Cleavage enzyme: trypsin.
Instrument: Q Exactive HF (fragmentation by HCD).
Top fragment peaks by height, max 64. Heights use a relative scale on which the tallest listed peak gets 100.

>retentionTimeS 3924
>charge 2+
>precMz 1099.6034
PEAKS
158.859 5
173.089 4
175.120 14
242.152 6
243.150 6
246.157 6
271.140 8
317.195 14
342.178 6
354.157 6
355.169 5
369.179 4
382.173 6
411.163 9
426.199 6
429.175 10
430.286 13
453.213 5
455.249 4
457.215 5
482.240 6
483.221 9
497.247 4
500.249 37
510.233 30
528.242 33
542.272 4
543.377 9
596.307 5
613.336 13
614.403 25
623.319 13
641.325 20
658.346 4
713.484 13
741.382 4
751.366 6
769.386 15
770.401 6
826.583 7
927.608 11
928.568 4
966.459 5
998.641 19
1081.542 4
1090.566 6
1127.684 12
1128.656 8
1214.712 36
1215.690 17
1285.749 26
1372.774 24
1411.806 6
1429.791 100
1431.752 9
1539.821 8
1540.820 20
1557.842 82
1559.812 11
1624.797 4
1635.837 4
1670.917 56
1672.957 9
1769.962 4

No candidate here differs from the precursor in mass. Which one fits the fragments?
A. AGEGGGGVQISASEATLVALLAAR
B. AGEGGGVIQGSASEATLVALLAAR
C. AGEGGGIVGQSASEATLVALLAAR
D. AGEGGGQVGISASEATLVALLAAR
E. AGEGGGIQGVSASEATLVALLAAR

AGEGGGVIQGSASEATLVALLAAR, option B.

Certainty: confident
Peak labels:
175.12 → y1+
242.15 → int IQ
246.16 → y2+
271.14 → int GGGV
317.20 → y3+
411.16 → b6-H2O+
429.18 → b6+
500.25 → a7+
510.23 → b7-H2O+
528.24 → b7+
613.34 → a8+
614.40 → y6+
623.32 → b8-H2O+
641.33 → b8+
751.37 → b9-H2O+
769.39 → b9+
927.61 → y9+
966.46 → b12-H2O+
998.64 → y10+
1090.57 → parent-H2O++
1127.68 → y11+
1214.71 → y12+
1285.75 → y13+
1372.77 → y14+
1411.81 → y15-H2O+
1429.79 → y15+
1539.82 → y16-H2O+
1540.82 → y16-NH3+
1557.84 → y16+
1670.92 → y17+